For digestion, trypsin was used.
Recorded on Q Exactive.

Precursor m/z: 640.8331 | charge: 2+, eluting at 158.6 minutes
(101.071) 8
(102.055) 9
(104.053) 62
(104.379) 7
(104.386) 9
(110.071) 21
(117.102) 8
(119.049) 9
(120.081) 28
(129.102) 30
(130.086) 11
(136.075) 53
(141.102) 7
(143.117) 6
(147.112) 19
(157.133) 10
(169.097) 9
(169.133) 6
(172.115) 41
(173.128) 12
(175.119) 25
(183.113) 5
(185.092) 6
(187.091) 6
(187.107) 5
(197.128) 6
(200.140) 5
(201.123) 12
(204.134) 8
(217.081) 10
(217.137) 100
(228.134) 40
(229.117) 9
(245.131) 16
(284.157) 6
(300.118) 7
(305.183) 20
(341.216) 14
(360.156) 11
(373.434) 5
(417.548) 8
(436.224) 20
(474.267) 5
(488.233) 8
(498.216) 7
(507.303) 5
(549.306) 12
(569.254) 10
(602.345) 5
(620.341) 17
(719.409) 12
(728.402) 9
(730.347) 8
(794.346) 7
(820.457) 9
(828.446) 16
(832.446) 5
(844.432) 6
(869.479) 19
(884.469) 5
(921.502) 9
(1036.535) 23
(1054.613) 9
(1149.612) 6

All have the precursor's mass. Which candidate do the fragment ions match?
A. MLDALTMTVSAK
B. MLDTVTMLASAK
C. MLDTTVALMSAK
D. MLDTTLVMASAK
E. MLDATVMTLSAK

Candidate C.

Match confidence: 99%
Ions assigned:
y1 147.112
y3 305.183
y4 436.224
y5 549.306
y6 620.341
y7 719.409
y8 820.457
y9 921.502
y10 1036.535
y11 1149.612
b2 245.131
b3 360.156
y1-H2O 129.102
y1-NH3 130.086
y2-H2O 200.140
y2-NH3 201.123
a2 217.137
imm M 104.053
Further peaks fit a co-eluting peptide: VQILPEAAEAIK (2+, m/z 641.37): b2 228.134, b3 341.216, y6 602.345, y8 828.446, y10 1054.613